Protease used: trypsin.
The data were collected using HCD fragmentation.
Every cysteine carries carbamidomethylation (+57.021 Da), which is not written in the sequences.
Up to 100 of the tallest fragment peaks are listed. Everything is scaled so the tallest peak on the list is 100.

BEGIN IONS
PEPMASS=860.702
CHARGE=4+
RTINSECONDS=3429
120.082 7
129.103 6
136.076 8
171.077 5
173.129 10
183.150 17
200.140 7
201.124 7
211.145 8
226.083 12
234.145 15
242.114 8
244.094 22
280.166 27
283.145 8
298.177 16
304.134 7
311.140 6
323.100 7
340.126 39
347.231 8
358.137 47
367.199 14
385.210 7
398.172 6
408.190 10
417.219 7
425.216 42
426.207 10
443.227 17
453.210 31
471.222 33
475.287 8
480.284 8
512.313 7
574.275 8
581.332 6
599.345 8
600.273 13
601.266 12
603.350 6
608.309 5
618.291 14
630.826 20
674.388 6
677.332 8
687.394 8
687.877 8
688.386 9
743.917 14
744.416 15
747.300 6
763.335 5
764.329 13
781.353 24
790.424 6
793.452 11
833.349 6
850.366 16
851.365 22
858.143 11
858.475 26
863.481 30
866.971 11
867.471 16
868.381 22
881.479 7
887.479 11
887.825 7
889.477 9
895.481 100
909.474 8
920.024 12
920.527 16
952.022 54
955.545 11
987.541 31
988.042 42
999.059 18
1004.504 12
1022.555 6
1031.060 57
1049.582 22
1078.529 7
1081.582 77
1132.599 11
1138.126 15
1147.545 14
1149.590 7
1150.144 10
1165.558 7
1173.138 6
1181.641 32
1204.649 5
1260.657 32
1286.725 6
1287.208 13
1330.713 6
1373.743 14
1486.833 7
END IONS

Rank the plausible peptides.
ENNIFYSPISITSALGM(+15.99)VLLGAKDNTAQQISK (confidence 99%)

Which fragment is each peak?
[(895.481, "y(17)++"), (1081.582, "y(21)++"), (1031.060, "y(20)++"), (952.022, "y(18)++"), (358.137, "b(3)+"), (988.042, "y(19)++ isotope"), (340.126, "b(3)-H2O+"), (471.222, "b(4)+"), (1181.641, "y(23)++"), (1260.657, "y(12)+"), (453.210, "b(4)-H2O+"), (987.541, "y(19)++"), (863.481, "y(17)-CH4SO++"), (280.166, "internal-SPI-H2O"), (858.475, "y(25)+++ isotope"), (781.353, "b(6)+"), (868.381, "b(7)+"), (1049.582, "y(21)-CH4SO++"), (851.365, "b(7)-NH3+"), (244.094, "b(2)+"), (999.059, "y(20)-CH4SO++"), (183.150, "internal-PI-CO"), (443.227, "a(4)+"), (298.177, "internal-SPI"), (867.471, "y(16)++ isotope"), (920.527, "y(18)-CH4SO++ isotope"), (744.416, "y(14)++ isotope"), (234.145, "y(2)+"), (1138.126, "y(22)++"), (618.291, "b(5)+"), (743.917, "y(14)++"), (1147.545, "b(10)-H2O+"), (1373.743, "y(13)+"), (764.329, "b(6)-NH3+"), (920.024, "y(18)-CH4SO++"), (226.083, "b(2)-H2O+"), (1004.504, "y(9)+"), (601.266, "b(5)-NH3+"), (793.452, "y(15)++"), (955.545, "y(19)-CH4SO++"), (858.143, "y(25)+++"), (866.971, "y(16)++"), (1132.599, "y(10)+"), (173.129, "internal-IS-CO"), (889.477, "y(8)+"), (347.231, "y(3)+"), (211.145, "internal-PI"), (475.287, "y(4)+"), (136.076, "immonium Y"), (599.345, "internal-PISITS"), (283.145, "internal-FY-CO"), (1486.833, "y(14)+"), (1165.558, "b(10)+"), (385.210, "internal-SPIS"), (201.124, "internal-IS"), (120.082, "immonium F"), (417.219, "internal-LGM(+15.99)V"), (304.134, "internal-GM(+15.99)V"), (200.140, "internal-AK"), (1078.529, "b(9)+"), (512.313, "internal-PISIT"), (311.140, "internal-FY"), (398.172, "internal-FYS"), (129.103, "y(1)-H2O+"), (674.388, "y(6)+"), (603.350, "y(5)+")]